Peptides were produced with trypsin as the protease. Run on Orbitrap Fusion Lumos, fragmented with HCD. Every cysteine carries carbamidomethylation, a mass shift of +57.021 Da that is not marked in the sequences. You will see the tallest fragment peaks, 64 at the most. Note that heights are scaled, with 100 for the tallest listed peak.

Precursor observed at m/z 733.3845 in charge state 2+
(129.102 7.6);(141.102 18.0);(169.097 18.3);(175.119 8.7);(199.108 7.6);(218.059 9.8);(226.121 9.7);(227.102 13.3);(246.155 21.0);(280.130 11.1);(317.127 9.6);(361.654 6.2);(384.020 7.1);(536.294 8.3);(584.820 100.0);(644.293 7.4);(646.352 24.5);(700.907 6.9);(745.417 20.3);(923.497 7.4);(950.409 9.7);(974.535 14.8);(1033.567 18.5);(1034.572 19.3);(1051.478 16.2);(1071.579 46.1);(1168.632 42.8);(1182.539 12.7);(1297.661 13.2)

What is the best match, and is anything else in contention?
- APEPPTQVGTLEAR: confident, 99%

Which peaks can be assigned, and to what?
141.102 is a2 | 169.097 is b2 | 175.119 is y1 | 199.108 is PT internal | 227.102 is PE internal | 246.155 is y2 | 280.130 is b3-H2O | 536.294 is y10++ | 584.820 is y11++ | 646.352 is y6 | 745.417 is y7 | 974.535 is y9 | 1071.579 is y10 | 1168.632 is y11 | 1297.661 is y12

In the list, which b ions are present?
b2.

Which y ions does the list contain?
y1, y2, y6, y7, y9, y10, y11 and y12.

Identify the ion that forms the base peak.
m/z 584.820 is assigned as y11++, that is, the last 11 residues (PPTQVGTLEAR), charge 2+.